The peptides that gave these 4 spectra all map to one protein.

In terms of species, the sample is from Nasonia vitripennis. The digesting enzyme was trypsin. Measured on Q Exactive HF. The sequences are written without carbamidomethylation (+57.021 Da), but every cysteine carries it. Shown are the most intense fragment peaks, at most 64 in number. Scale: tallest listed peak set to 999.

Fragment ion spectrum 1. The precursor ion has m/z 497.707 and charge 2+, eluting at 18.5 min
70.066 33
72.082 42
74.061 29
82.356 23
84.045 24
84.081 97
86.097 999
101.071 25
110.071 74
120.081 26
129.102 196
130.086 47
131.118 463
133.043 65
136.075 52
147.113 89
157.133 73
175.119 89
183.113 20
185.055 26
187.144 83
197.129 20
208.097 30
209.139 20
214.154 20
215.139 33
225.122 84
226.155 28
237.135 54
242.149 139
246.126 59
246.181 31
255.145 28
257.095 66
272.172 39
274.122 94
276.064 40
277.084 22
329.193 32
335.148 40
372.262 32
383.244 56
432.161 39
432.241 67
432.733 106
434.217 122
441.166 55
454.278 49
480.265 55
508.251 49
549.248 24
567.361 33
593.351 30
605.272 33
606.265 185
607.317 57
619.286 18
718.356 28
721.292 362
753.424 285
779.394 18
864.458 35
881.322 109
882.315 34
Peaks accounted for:
mz,ion
72.082,imm. V
86.097,imm. L/I
133.043,imm. C(cam)
175.119,y1+
246.126,a2+
274.122,b2+
276.064,int. CD
335.148,y2+
432.161,y7-H2O++
434.217,y3+
441.166,y7++
549.248,y4+
606.265,y5+
721.292,y6+
881.322,y7+
Leading candidate: LCDGDVCR
Probability correct: 99%
Close rivals: none

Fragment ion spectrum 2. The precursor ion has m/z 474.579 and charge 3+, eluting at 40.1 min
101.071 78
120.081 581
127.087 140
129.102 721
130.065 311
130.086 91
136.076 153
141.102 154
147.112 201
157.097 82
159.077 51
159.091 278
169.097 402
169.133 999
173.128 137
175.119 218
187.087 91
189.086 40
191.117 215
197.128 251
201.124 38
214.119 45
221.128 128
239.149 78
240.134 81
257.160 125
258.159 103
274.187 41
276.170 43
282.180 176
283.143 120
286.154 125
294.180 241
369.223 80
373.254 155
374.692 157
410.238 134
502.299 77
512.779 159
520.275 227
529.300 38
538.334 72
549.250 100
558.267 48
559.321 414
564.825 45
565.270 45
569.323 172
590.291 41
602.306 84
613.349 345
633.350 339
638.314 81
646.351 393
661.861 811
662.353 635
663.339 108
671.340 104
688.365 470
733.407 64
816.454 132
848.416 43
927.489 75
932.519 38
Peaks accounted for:
mz,ion
120.081,imm. F
159.091,imm. W
175.119,y1+
191.117,a2+
257.160,y2-NH3+
274.187,y2+
373.254,y3+
502.299,y4+
558.267,int. KNEW
559.321,y5+
590.291,b5+
602.306,y10++
646.351,y6+
Leading candidate: AFKNEWSGEVVR
Probability correct: 99%
Close rivals: none

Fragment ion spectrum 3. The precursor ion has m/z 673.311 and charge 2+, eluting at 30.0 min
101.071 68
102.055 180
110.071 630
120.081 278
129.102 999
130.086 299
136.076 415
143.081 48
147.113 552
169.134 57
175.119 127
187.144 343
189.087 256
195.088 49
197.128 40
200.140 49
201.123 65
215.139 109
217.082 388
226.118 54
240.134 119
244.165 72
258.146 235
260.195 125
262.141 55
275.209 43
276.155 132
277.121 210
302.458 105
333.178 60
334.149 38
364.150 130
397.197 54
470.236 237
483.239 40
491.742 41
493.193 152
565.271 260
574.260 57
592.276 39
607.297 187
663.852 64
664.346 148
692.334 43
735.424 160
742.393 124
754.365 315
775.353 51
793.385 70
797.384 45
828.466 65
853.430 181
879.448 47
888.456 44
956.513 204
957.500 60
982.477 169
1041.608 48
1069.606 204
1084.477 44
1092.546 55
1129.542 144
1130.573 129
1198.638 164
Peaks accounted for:
mz,ion
102.055,imm. E
110.071,imm. H
120.081,imm. F
129.102,y1-H2O+
130.086,y1-NH3+
147.113,y1+
189.087,a2+
217.082,b2+
262.141,y2+
277.121,int. EF
333.178,y3+
364.150,b3+
470.236,y4+
491.742,y8++
493.193,b4+
565.271,y9++
607.297,y5+
754.365,y6+
853.430,y7+
982.477,y8+
1084.477,b9+
1129.542,y9+
Leading candidate: SEFEVFHHADK
Probability correct: 99%
Close rivals: none

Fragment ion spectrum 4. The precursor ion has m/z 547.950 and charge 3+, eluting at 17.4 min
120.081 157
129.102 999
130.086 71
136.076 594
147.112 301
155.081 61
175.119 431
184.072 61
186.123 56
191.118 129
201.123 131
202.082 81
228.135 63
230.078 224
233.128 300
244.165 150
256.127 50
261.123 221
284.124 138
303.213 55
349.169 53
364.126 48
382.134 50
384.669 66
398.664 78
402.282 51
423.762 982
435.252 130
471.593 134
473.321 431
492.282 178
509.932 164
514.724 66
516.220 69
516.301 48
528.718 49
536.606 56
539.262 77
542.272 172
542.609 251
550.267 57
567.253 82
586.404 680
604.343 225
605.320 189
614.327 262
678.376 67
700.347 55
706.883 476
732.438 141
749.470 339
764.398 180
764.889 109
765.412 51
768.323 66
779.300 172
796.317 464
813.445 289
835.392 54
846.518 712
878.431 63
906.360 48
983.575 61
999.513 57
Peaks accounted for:
mz,ion
136.076,imm. Y
175.119,y1+
186.123,int. GK
202.082,a2+
230.078,b2+
233.128,int. PY-CO
261.123,int. PY
303.213,y2+
364.126,int. EDH-H2O
382.134,int. EDH
398.664,b7++
402.282,y3+
423.762,y7++
471.593,y12+++
473.321,y4+
509.932,y13+++
528.718,b9++
542.272,parent-NH3+++
542.609,parent-NH3+++ iso1
586.404,y5+
605.320,y10-H2O++
614.327,y10++
678.376,y11++
706.883,y12++
732.438,y6-NH3+
749.470,y6+
764.398,y13++
768.323,a7+
779.300,b7-NH3+
796.317,b7+
846.518,y7+
983.575,y8+
Leading candidate: NDGKEDHPYLAVKR
Probability correct: 99%
Close rivals: none

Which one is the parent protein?
Uncharacterized protein (107980893, A0A7M7IQM1).

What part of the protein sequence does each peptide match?
AFKNEWSGEVVR (27-38), NDGKEDHPYLAVKR (61-74), SEFEVFHHADK (160-170), LCDGDVCR (175-182).

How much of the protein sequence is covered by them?
A total of 45 of 411 residues (11%).